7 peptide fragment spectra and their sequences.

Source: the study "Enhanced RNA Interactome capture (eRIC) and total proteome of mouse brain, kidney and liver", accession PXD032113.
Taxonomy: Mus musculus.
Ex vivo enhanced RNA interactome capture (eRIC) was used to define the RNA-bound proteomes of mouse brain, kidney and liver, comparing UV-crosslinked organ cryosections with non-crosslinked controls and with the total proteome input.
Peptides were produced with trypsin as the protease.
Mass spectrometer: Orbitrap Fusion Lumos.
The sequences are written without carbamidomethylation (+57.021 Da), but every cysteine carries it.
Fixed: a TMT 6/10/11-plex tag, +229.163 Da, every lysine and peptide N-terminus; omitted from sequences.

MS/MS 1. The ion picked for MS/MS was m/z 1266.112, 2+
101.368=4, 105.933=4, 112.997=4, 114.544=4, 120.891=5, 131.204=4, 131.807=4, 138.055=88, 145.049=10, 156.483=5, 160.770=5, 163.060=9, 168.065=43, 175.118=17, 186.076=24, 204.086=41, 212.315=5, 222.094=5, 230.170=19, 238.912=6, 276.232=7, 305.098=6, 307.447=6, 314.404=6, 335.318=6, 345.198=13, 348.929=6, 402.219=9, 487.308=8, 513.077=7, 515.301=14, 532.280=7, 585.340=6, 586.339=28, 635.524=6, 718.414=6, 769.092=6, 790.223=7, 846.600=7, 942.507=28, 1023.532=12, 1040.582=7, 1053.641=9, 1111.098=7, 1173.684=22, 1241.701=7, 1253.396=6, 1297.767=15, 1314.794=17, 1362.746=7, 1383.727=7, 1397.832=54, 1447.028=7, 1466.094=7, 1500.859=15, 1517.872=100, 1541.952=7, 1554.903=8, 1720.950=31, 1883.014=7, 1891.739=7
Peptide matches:
* DGLALN[Glycan:HexNAc2Hex5]LTLR (0.90)
Matched intensity: 54% | Bond coverage: 5 of 9 | Protein match: Laminin subunit beta-2 (Lamb2, Q61292) | Position in protein: 1304-1313
Peak assignments: 138.055: HexNAc fragment oxonium, 168.065: HexNAc-2H2O oxonium, 175.118: y1, 186.076: HexNAc-H2O oxonium, 204.086: HexNAc oxonium, 230.170: intact tag, 345.198: b1, 402.219: b2, 487.308: a3, 515.301: b3, 586.339: b4, 1314.794: Y0, 1517.872: Y1, 1720.950: Y2, 1883.014: Y3

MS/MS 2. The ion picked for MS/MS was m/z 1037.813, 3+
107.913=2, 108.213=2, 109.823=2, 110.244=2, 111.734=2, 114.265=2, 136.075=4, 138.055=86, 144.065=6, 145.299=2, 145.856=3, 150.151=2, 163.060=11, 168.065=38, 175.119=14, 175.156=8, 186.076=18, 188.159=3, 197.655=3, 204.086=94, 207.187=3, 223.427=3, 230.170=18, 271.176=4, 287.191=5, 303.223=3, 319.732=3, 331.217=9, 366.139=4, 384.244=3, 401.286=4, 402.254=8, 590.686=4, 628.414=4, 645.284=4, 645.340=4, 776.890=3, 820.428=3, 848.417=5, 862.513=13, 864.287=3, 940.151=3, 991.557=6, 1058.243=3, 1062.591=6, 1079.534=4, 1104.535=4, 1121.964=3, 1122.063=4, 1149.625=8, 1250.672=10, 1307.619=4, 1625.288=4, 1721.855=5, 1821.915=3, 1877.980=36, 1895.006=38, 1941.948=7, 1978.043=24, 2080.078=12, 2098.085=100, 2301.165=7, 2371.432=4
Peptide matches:
* TAN[Glycan:HexNAc2Hex5]ETSAEAYNLLLR (0.90)
Matched intensity: 73% | Bond coverage: 11 of 14 | Protein match: Laminin subunit gamma-1 (Lamc1, P02468) | Position in protein: 1201-1215
Peak assignments: 136.075: Y immonium, 138.055: HexNAc fragment oxonium, 144.065: HexNAc fragment oxonium, 168.065: HexNAc-2H2O oxonium, 175.119: y1, 186.076: HexNAc-H2O oxonium, 204.086: HexNAc oxonium, 230.170: intact tag, 271.176: y2-17, 303.223: a1, 331.217: b1, 366.139: HexHexNAc oxonium, 384.244: b2-18, 401.286: y3, 402.254: b2, 628.414: y5, 645.340: b4, 862.513: y7, 991.557: y8, 1062.591: y9, 1104.535: b9, 1149.625: y10, 1250.672: y11, 1895.006: Y0, 2098.085: Y1, 2301.165: Y2

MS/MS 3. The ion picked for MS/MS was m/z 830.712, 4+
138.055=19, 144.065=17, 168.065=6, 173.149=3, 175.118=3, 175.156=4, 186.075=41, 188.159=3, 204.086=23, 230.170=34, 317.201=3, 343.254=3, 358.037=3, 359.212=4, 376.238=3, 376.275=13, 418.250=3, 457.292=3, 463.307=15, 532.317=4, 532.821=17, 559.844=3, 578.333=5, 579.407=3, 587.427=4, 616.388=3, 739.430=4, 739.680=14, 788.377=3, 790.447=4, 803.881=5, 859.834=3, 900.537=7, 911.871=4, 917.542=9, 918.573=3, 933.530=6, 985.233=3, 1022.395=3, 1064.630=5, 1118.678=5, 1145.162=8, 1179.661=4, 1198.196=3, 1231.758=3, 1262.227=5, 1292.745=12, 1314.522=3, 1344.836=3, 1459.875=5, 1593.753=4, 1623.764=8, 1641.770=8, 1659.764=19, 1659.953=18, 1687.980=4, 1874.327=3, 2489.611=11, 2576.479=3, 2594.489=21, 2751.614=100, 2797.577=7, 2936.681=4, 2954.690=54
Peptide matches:
* KTTESIIIDLDKEDSK with O-linked sugar of composition HexNAc2Hex1 (+568.212 Da) (unlocalised) (0.90)
Peak assignments: 138.055: HexNAc fragment oxonium, 144.065: HexNAc fragment oxonium, 168.065: HexNAc-2H2O oxonium, 186.075: HexNAc-H2O oxonium, 204.086: HexNAc oxonium, 230.170: intact tag, 376.275: y1, 463.307: y2, 532.821: y5(2+), 559.844: b6(2+), 578.333: y3, 587.427: b1, 616.388: b7(2+), 739.430: Y1(4+), 918.573: b4, 1064.630: y5, 1118.678: b6, 1145.162: b14(2+), 1179.661: y6, 1231.758: b7, 1292.745: y7, 1344.836: b8, 1459.875: b9, 1687.980: b11, 2751.614: Y0, 2954.690: Y1

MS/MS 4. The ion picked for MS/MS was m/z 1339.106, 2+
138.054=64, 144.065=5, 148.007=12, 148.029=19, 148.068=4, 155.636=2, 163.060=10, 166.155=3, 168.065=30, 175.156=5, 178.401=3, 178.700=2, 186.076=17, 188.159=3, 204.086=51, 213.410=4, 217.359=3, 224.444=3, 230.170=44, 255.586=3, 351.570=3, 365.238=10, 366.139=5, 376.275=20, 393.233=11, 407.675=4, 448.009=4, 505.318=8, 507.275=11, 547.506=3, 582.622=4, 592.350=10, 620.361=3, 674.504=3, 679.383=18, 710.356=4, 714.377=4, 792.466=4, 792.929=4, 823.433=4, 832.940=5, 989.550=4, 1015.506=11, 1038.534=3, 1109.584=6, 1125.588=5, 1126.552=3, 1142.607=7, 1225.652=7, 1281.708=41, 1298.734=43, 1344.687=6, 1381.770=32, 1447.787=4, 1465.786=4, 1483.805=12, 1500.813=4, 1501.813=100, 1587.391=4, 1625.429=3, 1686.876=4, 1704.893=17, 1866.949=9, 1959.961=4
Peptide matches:
* YN[Glycan:HexNAc2Hex6]ISSEK (0.90)
Matched intensity: 63% | Bond coverage: 6 of 6 | Protein match: Low-density lipoprotein receptor-related protein 2 (Lrp2, A2ARV4) | Position in protein: 4069-4075
Peak assignments: 138.054: HexNAc fragment oxonium, 144.065: HexNAc fragment oxonium, 168.065: HexNAc-2H2O oxonium, 186.076: HexNAc-H2O oxonium, 204.086: HexNAc oxonium, 230.170: intact tag, 365.238: a1, 366.139: HexHexNAc oxonium, 376.275: y1, 393.233: b1, 505.318: y2, 507.275: b2, 592.350: y3, 620.361: b3, 679.383: y4, 792.466: y5, 1298.734: Y0, 1501.813: Y1, 1704.893: Y2, 1866.949: Y3

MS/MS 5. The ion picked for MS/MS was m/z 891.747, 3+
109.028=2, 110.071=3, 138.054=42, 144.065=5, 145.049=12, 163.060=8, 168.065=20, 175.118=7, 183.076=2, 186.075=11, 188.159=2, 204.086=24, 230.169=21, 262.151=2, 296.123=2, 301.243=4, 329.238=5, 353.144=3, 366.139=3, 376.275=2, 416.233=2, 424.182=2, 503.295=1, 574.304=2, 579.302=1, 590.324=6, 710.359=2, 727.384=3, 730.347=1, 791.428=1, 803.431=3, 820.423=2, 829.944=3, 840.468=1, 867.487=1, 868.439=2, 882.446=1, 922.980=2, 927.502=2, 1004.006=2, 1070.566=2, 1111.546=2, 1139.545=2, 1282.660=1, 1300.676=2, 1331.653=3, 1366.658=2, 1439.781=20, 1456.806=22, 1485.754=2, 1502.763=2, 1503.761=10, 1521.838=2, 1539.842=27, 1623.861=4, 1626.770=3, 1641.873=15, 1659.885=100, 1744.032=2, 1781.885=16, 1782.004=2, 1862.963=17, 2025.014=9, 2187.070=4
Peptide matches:
* VN[Glycan:HexNAc2Hex5]SSLHSQISR (0.90)
Matched intensity: 65% | Bond coverage: 8 of 10 | Protein match: Laminin subunit gamma-1 (Lamc1, P02468) | Position in protein: 1104-1114
Peak assignments: 110.071: H immonium, 138.054: HexNAc fragment oxonium, 144.065: HexNAc fragment oxonium, 168.065: HexNAc-2H2O oxonium, 175.118: y1, 186.075: HexNAc-H2O oxonium, 204.086: HexNAc oxonium, 230.169: intact tag, 262.151: y2, 301.243: a1, 329.238: b1, 366.139: HexHexNAc oxonium, 503.295: y4, 590.324: y5, 710.359: y6-17, 727.384: y6, 840.468: y7, 867.487: b6, 927.502: y8, 1111.546: y10-17, 1456.806: Y0, 1659.885: Y1, 1862.963: Y2, 2025.014: Y3, 2187.070: Y4

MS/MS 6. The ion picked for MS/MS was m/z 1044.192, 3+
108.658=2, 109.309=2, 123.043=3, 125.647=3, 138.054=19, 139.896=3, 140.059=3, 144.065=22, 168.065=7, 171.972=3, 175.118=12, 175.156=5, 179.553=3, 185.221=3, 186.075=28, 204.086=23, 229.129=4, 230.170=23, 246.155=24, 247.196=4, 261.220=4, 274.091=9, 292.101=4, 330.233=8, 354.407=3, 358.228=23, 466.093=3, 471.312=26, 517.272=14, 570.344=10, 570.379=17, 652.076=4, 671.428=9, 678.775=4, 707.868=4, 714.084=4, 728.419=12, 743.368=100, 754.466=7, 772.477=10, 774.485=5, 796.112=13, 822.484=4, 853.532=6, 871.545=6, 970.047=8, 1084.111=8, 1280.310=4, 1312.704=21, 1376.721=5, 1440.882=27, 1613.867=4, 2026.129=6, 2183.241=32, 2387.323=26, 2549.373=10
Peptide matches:
* QLVTTVPKDPEAAEAR + O-linked sugar of composition HexNAc1Hex1NeuAc2 (+947.323 Da) (site open) (0.90)
Peak assignments: 138.054: HexNAc fragment oxonium, 144.065: HexNAc fragment oxonium, 168.065: HexNAc-2H2O oxonium, 175.118: y1, 186.075: HexNAc-H2O oxonium, 204.086: HexNAc oxonium, 229.129: y2-17, 230.170: intact tag, 246.155: y2, 274.091: NeuAc-H2O oxonium, 292.101: NeuAc oxonium, 330.233: a1, 358.228: b1, 471.312: b2, 517.272: y5, 570.344: internal PKD, 570.379: b3, 671.428: b4, 728.419: Y0(3+), 743.368: y7, 754.466: b5-18, 772.477: b5, 796.112: Y1(3+), 853.532: b6-18, 871.545: b6, 1312.704: y10, 1440.882: b9, 1613.867: y13, 2183.241: Y0

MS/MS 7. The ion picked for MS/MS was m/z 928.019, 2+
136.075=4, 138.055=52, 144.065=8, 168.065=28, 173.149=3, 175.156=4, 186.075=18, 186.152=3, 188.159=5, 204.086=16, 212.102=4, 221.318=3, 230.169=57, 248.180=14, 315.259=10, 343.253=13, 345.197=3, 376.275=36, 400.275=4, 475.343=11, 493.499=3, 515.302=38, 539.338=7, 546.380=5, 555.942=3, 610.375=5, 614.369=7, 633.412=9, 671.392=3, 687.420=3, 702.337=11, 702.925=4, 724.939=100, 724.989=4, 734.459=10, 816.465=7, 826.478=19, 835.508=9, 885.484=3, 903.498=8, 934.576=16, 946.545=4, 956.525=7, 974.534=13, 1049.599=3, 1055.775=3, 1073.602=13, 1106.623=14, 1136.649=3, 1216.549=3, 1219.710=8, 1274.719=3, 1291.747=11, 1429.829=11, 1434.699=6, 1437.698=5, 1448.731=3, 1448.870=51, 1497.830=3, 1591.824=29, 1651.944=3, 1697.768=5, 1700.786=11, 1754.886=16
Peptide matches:
* IGDVTTSAVK, carrying O-linked sugar of composition HexNAc2 (+406.159 Da) at an undetermined site (0.90)
Peak assignments: 138.055: HexNAc fragment oxonium, 144.065: HexNAc fragment oxonium, 168.065: HexNAc-2H2O oxonium, 186.075: HexNAc-H2O oxonium, 204.086: HexNAc oxonium, 230.169: intact tag, 315.259: a1, 343.253: b1, 376.275: y1, 400.275: b2, 475.343: y2, 515.302: b3, 546.380: y3, 614.369: b4, 633.412: y4, 724.939: Y0(2+), 734.459: y5, 816.465: b6, 826.478: Y1(2+), 835.508: y6, 885.484: b7-18, 903.498: b7, 934.576: y7, 946.545: a8, 956.525: b8-18, 974.534: b8, 1049.599: y8, 1073.602: b9, 1106.623: y9, 1448.870: Y0, 1651.944: Y1